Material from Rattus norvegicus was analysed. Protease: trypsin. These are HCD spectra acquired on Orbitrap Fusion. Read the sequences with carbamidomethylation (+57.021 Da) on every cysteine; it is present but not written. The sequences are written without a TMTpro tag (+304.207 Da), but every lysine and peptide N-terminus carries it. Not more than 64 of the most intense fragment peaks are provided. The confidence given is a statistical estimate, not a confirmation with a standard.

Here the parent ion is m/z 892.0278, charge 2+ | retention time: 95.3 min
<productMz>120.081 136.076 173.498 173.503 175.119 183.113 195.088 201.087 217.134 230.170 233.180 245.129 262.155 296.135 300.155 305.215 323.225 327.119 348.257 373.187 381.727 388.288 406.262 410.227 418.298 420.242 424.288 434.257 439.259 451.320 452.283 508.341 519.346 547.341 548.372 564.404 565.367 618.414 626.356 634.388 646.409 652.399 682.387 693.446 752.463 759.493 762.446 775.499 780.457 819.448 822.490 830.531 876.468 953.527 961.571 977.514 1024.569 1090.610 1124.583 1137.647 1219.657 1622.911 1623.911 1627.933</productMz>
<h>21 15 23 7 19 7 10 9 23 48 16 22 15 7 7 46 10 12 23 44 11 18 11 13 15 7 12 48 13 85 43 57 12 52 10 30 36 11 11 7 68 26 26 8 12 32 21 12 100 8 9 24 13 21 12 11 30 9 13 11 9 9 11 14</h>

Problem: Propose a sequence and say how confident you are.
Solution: ELVIAMEELK
Confidence: high, 99%

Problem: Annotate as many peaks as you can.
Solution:
305.215,cleaved tag
406.262,a1+
434.257,b1+
451.320,y1+
519.346,a2+
547.341,b2+
564.404,y2+
618.414,a3+
646.409,b3+
693.446,y3+
759.493,b4+
822.490,y4+
830.531,b5+
953.527,y5+
961.571,b6+
1024.569,y6+
1090.610,b7+
1137.647,y7+
1219.657,b8+